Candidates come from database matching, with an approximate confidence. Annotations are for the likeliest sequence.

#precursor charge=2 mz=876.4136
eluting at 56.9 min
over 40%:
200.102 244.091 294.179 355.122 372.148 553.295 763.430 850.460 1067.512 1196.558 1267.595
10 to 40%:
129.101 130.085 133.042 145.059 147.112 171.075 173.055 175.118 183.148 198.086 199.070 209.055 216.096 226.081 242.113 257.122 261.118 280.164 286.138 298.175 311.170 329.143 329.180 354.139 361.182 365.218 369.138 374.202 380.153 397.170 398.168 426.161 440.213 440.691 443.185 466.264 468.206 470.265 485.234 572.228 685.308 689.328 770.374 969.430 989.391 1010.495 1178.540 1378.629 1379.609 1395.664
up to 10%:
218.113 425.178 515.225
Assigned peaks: 1067.512 is y10; 553.295 is y5; 763.430 is y7; 1196.558 is y11; 244.091 is internal N[+0.9840]GA; 1267.595 is y12; 294.179 is y2; 372.148 is internal N[+0.9840]GAQ; 850.460 is y8; 200.102 is internal AQ; 466.264 is y4; 365.218 is y3; 147.112 is y1; 129.101 is y1-H2O; 485.234 is b5; 1010.495 is y9; 1178.540 is y11-H2O; 1378.629 is y13-NH3; 689.328 is y13-H2O++; 989.391 is b10; 468.206 is b5-NH3; 280.164 is internal SPI-H2O; 329.143 is internal QAE; 173.055 is internal N[+0.9840]G; 130.085 is y1-NH3; 298.175 is internal SPI; 1395.664 is y13; 133.042 is imm C(cam); 286.138 is b3; 685.308 is b7; 145.059 is internal N[+0.9840]G-CO; 257.122 is internal GAQ
Peptide: IN[+0.9840]GAQAEGC[+57.0215]SPISTAFK, probability 0.98
Formula: C74H118N20O27S | Theoretical neutral mass: 1750.8196 Da | Matched intensity: 66% | From protein: Threonine synthase (thrC, A0A0K2GD70) | Protein positions: 265-281 | Protein's organism: Nitrospira moscoviensis

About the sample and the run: Source organism: Nitrospira moscoviensis. The peptides result from digestion with trypsin. Mass spectrometer used: Q Exactive.